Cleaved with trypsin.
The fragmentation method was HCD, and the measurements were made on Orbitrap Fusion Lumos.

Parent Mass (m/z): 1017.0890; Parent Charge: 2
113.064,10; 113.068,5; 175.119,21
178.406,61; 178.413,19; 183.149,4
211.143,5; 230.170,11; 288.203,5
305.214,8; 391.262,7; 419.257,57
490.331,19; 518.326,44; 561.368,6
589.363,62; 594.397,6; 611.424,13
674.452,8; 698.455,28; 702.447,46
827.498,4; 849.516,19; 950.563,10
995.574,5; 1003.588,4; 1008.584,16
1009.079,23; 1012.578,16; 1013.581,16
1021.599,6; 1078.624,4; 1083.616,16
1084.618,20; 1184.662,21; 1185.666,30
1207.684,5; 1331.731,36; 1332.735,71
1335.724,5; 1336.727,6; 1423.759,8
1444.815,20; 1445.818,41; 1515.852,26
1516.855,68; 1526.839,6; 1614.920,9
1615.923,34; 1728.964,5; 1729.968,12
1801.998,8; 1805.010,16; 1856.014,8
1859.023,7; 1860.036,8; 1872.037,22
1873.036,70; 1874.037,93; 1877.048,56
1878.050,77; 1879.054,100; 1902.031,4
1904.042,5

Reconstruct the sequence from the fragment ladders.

Neutral precursor mass: 2032.163 Da, from m/z 1017.0890 at charge 2+.

Take water plus a proton (19.018) as the start and read the y series from the C-terminus:
y1 175.119: +156.101 = R
y2 288.203: +113.084 = L/I
y? 611.424: +323.221 = a gap of unknown composition
y? 698.455: +87.031 = S
y? 827.498: +129.043 = E
y? 1012.578: +185.080 = perhaps A + N, or G + Q (order unknown)
y? 1083.616: +71.038 = A
y? 1184.662: +101.046 = T
y? 1331.731: +147.069 = F
y? 1444.815: +113.084 = L/I
y? 1515.852: +71.037 = A
y? 1614.920: +99.068 = V
MH+ exceeds the last y ion by 418.25, corresponding to N with the terminal +304.21

b series, reading in from the N-terminus, initial value a proton (1.007):
b1 419.257: +418.250 = N with the terminal +304.21
b2 518.326: +99.069 = V
b3 589.363: +71.037 = A
b4 702.447: +113.084 = L/I
b5 849.516: +147.069 = F
b6 950.563: +101.047 = T
b7 1021.599: +71.036 = A
b8 1078.624: +57.025 = G
b10 1335.724: +257.100 = perhaps A + W, or C(+57.02) + P, or E + Q (order unknown)

Given the precursor mass, the b ion at 1078.624 and the y ion at 827.498 break bonds that are 128.06 apart: Q

These singly charged ions give only part of the sequence: [TMTpro]-NVALFTAGQES[323.221]LR. Each L may be isoleucine.

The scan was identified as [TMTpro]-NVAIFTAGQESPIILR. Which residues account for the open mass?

- PII: calculated 323.221, observed 323.221
Whole peptide: calculated 2032.164 Da, measured 2032.163.

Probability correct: 99%
Annotation: {"b3": 589.363, "b1": 419.257, "b4": 702.447, "b2": 518.326, "y12": 1331.731, "y11 isotope": 1185.666, "y6": 698.455, "y14": 1515.852, "precursor-17^2 isotope": 1009.079, "y11": 1184.662, "y1": 175.119, "y10 isotope": 1084.618, "y13": 1444.815, "b5": 849.516, "a2": 490.331, "precursor-17^2": 1008.584, "y10": 1083.616, "y9 isotope": 1013.581, "y9": 1012.578, "y5": 611.424, "b6": 950.563, "y15": 1614.920, "cleaved tag": 305.214, "a4": 674.452, "a1": 391.262, "b7": 1021.599, "a3": 561.368, "b10 isotope": 1336.727, "y5-17": 594.397, "b10": 1335.724, "y2": 288.203, "b14-17": 1728.964, "y7": 827.498, "b8": 1078.624, "b7-18": 1003.588}